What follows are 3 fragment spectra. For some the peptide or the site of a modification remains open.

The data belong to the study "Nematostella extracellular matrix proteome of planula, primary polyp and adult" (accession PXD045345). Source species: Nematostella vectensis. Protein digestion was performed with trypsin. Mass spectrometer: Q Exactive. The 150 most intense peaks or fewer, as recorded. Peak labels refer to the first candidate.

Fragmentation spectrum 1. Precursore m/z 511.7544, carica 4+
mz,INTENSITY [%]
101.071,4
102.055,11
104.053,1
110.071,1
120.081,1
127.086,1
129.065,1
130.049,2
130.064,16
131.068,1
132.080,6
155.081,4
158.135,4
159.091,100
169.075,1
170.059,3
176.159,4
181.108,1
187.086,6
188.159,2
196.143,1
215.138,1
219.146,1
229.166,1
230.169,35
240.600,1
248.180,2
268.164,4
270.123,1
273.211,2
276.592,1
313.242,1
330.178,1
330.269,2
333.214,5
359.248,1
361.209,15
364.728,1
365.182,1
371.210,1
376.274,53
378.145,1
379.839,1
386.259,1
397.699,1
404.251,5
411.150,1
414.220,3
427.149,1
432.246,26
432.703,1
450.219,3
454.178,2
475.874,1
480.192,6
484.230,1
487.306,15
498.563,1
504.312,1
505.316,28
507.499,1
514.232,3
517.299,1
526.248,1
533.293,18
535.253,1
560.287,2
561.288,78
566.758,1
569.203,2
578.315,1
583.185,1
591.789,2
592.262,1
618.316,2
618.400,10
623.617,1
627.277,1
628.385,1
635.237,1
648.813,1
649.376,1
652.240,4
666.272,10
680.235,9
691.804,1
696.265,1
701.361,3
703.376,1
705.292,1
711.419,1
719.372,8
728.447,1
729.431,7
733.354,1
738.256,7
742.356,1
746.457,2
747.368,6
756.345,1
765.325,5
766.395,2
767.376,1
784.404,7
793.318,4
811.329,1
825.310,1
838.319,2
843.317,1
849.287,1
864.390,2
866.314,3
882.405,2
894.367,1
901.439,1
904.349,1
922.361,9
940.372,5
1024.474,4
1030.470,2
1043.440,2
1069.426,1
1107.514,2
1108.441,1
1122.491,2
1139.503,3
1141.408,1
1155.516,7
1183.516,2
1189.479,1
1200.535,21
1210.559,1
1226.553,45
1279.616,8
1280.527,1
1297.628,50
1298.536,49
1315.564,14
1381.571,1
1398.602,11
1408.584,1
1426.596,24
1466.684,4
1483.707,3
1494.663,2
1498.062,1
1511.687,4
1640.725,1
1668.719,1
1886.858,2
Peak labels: y1 +K[+229.1629] (376.27), y2 +E (505.32), y3 +L (618.40), y4 +Q (746.46), y5 2+ +D[+37.9469] (450.22), y6 +M (1030.47), y9 +PGL (1297.63), y10 +W (1483.71), y10 2+ (742.36), b1 +[+229.1629]-M (361.21), b2 +A (432.25), b3 +E (561.29), b4 +W (747.37), b6 +PG (901.44), b9 +LMD[+37.9469] (1298.54), b10 +Q (1426.60), b12 +LE (1668.72), y1-NH3 (359.25), y2-H2O (487.31), y4-H2O (728.45), y4-NH3 (729.43), y4-H2O 2+ (364.73), y5-NH3 (882.41), y8-H2O 2+ (591.79), y9-H2O (1279.62), y10-NH3 (1466.68), y10-H2O 2+ (733.35), b9-H2O (1280.53), b10-H2O (1408.58), a1 (333.21), a2 (404.25), a3 (533.29), a4 (719.37), a10 (1398.60), a12 (1640.73), parent-NH3 4+ (507.50), int. PG-CO (127.09), int. PG (155.08), int. PGL (268.16), int. PGLMD[+37.9469]Q (680.24), Imm-Q (101.07), Imm-E (102.06), Imm-M (104.05), Imm-W (159.09), intact tag (230.17)
Best match: [+229.1629]-MAEWPGLMDQLEK[+229.1629] + a calcium ion in place of two protons (+37.947 Da) (site open), probability 90%
Species: Nematostella vectensis

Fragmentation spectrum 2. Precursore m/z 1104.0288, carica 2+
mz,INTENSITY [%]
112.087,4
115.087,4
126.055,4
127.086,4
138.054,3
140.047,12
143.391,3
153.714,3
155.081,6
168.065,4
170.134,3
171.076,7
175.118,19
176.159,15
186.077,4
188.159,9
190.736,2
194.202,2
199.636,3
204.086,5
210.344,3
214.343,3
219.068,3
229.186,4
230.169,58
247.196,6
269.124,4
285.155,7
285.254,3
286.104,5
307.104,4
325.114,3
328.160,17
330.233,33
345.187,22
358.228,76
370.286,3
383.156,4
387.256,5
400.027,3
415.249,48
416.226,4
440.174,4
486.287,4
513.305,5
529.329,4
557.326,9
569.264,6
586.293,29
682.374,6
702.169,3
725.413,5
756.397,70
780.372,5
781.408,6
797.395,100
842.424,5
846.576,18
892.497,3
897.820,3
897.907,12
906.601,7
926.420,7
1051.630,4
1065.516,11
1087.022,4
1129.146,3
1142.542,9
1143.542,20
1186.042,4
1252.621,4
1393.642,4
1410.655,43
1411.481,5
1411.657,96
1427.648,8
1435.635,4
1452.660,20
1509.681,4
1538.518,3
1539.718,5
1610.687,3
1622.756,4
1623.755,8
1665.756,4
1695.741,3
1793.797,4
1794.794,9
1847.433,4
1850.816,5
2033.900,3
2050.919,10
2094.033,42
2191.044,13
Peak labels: y1 +R (175.12), y3 +P[+15.9949]G (345.19), y4 +A (416.23), y6 +P[+15.9949]G (586.29), y8 +GL (756.40), y12 (1142.54), y15 +PGN (1410.66), y18 +P[+15.9949]GD (1695.74), b1 +[+229.1629]-Q (358.23), b2 +G (415.25), b5 +PP[+15.9949]G (682.37), b6 +D (797.40), b9 +PGN (1065.52), y3-NH3 (328.16), y6-NH3 (569.26), b6-NH3 (780.37), a1 (330.23), a2 (387.26), int. GP-CO (127.09), int. GP (155.08), int. P[+15.9949]G (171.08), int. PGN (269.12), int. P[+15.9949]GD (286.10), int. PP[+15.9949]GD (383.16), int. P[+15.9949]GDPG (440.17), Imm-R-NH3 (112.09), intact tag (230.17)
Best match: [+229.1629]-QGPP[+15.9949]GDPGNP[+15.9949]GTDGLP[+15.9949]GAP[+15.9949]GR, probability 70%

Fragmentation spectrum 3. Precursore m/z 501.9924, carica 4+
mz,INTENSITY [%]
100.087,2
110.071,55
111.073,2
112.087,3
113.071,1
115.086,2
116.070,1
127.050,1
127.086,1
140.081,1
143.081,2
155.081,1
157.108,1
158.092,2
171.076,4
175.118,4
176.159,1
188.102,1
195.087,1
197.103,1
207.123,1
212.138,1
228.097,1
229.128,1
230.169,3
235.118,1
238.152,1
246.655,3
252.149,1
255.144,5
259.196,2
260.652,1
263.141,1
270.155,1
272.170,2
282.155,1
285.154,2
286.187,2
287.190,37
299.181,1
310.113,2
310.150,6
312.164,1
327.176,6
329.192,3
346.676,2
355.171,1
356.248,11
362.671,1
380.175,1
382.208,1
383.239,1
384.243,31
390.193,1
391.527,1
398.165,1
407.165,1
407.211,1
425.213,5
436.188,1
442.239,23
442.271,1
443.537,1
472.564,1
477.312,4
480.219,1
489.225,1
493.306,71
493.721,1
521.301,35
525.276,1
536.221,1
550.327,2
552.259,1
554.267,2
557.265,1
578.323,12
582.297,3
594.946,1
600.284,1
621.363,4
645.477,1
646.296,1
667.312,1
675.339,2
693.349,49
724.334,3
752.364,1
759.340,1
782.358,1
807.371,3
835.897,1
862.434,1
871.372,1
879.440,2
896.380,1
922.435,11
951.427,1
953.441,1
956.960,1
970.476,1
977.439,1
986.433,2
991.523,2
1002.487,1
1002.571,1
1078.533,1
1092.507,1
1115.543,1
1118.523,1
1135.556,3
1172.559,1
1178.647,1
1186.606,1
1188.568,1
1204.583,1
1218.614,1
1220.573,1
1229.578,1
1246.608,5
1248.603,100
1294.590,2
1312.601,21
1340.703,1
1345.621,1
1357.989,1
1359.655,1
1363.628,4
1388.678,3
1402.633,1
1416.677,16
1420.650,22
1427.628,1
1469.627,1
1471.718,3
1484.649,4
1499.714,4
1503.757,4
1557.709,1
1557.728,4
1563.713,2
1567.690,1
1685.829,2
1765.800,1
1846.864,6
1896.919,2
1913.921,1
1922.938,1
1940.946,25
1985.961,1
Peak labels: y1 +R (175.12), y2 +P (272.17), y3 +G (329.19), y4 +P[+15.9949] (442.24), y6 +GM[+15.9949] (646.30), y7 +P[+15.9949] (759.34), y7 2+ (380.18), y10 +P[+15.9949]GG (986.43), y10 2+ (493.72), y12 2+ +GR (600.28), y13 +P[+15.9949] (1312.60), y14 +D (1427.63), y15 +G (1484.65), b1 +[+229.1629]-G (287.19), b2 +P (384.24), b3 +H (521.30), b4 +G (578.32), b5 +D (693.35), b11 (1246.61), b12 +P[+15.9949] (1359.66), b13 +G (1416.68), b14 +M[+15.9949] (1563.71), b14 2+ (782.36), y1-H2O (157.11), y1-NH3 (158.09), y2-NH3 (255.14), y3-NH3 (312.16), y4-NH3 (425.21), y5-CH4SO (525.28), y6-CH4SO (582.30), y8-CH4SO (752.36), y10-CH4SO (922.44), y11-CH4SO (1078.53), y12-CH4SO (1135.56), y13-CH4SO (1248.60), y14-CH4SO (1363.63), y15-CH4SO (1420.65), y16-CH4SO (1557.71), b3-H2O 2+ (252.15), b5-H2O (675.34), b8-NH3 (1002.49), b9-NH3 (1115.54), b10-NH3 (1172.56), b11-NH3 (1229.58), b14-CH4SO (1499.71), a1 (259.20), a2 (356.25), a3 (493.31), a4 (550.33), a11 (1218.61), a13 (1388.68), int. GP-CO (127.09), int. P[+15.9949]G-CO (143.08), int. GP (155.08), int. P[+15.9949]G (171.08), int. HG (195.09), int. PH-CO (207.12), int. P[+15.9949]GG (228.10), int. PH (235.12), int. RP[+15.9949] (270.16), int. HGD (310.11), int. P[+15.9949]GR (327.18), int. P[+15.9949]GGP[+15.9949]G (398.17), int. PHGD (407.17), int. P[+15.9949]GRP[+15.9949]GG (554.27), Imm-H (110.07), Imm-R-NH3 (112.09), intact tag (230.17), Imm-H 13C (111.07)
Best match: [+229.1629]-GPHGDP[+15.9949]GRP[+15.9949]GGP[+15.9949]GM[+15.9949]P[+15.9949]GPR, probability 70%